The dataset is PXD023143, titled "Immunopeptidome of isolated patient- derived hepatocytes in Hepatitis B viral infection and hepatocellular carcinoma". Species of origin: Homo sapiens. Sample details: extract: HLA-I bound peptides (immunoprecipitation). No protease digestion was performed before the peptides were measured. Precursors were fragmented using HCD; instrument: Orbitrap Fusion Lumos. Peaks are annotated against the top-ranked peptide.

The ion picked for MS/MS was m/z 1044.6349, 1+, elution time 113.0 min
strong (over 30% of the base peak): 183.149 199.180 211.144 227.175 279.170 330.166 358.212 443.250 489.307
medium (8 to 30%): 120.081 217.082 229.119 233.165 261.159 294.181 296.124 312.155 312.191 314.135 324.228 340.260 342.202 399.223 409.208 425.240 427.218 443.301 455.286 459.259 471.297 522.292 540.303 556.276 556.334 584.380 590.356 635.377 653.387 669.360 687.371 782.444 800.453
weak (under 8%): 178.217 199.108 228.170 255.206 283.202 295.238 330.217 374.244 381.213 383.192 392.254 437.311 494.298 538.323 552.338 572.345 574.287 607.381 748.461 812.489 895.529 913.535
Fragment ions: y2 +FL 279.170; y3 +L 392.254; y4 +P 489.307; y5 +T 590.356; b2 +IL 227.175; b3 +L 340.260; b4 +D 455.286; b5 +T 556.334; b6 +P 653.387; b8 +LF 913.535; y2-H2O 261.159; y3-H2O 374.244; y4-H2O 471.297; y5-H2O 572.345; y6-H2O 687.371; y7-H2O 800.453; b5-H2O 538.323; b6-H2O 635.377; b7-H2O 748.461; b8-H2O 895.529; a2 199.180; TPL-H2O internal 294.181; DTP-H2O internal 296.124; LDT-H2O internal 312.155; TPL internal 312.191; DTP internal 314.135; LDT internal 330.166; LLD internal 342.202; PLF internal 358.212; LDTP internal 427.218; LLDT internal 443.250; TPLF internal 459.259; immonium F 120.081
Best candidate: ILLDTPLFL
Estimated confidence: 0.99
Alternatives: none in contention
Modified residues: none; Calculated monoisotopic mass: 1043.6267 Da; Error: +0.9 ppm; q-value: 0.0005; Order not shown by the fragments: none